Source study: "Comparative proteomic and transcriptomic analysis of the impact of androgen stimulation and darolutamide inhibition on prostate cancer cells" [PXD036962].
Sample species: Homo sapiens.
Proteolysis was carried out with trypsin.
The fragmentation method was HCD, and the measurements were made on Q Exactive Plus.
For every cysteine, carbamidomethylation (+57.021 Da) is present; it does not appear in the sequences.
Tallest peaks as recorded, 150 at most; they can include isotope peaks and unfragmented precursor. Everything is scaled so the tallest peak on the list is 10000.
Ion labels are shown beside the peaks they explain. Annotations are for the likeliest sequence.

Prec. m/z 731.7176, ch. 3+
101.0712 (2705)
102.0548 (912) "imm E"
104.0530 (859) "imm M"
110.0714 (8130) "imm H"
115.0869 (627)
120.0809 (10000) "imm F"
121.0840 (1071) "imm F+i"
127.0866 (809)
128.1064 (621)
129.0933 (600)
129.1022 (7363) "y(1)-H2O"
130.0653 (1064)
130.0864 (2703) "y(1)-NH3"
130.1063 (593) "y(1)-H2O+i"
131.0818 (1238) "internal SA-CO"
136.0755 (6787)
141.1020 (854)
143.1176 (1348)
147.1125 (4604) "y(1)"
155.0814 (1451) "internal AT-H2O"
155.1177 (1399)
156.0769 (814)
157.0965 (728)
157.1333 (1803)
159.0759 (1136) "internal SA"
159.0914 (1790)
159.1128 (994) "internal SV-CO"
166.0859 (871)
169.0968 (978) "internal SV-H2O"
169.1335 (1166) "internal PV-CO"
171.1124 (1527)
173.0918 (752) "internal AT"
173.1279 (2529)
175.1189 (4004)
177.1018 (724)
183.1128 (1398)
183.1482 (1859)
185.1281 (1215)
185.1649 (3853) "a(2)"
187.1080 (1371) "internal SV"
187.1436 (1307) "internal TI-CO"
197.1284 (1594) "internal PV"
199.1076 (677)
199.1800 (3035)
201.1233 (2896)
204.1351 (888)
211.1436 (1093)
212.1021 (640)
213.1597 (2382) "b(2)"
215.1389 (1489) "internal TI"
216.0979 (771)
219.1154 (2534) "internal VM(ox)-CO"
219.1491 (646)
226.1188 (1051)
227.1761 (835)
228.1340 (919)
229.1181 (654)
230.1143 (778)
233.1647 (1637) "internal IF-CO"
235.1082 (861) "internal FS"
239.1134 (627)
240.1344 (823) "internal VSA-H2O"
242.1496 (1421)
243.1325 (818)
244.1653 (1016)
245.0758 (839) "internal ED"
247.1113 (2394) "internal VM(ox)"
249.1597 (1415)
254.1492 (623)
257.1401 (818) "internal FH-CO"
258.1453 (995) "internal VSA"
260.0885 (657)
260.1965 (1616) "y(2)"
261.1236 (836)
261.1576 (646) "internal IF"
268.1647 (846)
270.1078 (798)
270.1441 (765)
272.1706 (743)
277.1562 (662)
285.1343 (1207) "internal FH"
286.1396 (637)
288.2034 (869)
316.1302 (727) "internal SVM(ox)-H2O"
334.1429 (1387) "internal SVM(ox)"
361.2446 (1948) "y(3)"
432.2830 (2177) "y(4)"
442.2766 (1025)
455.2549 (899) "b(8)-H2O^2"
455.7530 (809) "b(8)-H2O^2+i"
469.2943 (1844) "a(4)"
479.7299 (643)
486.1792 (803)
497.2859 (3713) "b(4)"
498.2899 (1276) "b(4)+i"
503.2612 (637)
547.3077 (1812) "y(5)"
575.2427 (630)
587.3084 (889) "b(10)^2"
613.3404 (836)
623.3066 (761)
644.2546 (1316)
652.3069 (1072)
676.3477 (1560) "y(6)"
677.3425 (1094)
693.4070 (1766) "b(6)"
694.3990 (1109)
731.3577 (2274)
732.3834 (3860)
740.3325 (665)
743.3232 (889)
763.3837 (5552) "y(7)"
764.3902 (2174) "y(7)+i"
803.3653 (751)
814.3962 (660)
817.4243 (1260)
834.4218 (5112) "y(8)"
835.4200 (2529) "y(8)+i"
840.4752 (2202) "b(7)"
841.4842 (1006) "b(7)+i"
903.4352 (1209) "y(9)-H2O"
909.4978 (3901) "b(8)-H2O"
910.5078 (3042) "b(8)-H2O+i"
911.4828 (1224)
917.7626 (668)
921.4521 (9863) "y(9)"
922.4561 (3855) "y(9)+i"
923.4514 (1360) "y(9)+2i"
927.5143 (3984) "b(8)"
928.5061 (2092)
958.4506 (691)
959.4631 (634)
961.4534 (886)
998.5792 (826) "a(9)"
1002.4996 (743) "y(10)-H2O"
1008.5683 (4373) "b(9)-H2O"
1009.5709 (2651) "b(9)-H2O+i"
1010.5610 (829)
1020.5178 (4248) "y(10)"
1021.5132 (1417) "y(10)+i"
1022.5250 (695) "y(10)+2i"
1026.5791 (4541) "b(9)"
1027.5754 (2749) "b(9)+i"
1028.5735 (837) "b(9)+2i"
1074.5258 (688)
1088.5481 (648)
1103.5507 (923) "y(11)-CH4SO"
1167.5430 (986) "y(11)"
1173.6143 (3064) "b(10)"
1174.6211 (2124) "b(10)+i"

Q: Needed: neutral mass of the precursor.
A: Evaluating 3 × (m/z − 1.00728) gives 2192.131 Da.

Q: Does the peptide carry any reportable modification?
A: Yes. The peptide carries the following: oxidation on M10.

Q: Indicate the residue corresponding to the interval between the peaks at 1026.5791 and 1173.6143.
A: The difference is 147.0352, which corresponds to methionine (M) with oxidation, residue mass 147.0354.

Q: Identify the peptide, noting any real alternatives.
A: VIFHPVFSVM(ox)VSASEDATIK
Estimated confidence: confident

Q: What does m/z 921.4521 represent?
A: The ion y(9) gives the peak at m/z 921.4521; it corresponds to the last 9 residues (SASEDATIK), charge 1+.

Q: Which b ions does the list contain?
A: b2, b4, b6, b7, b8, b9 and b10.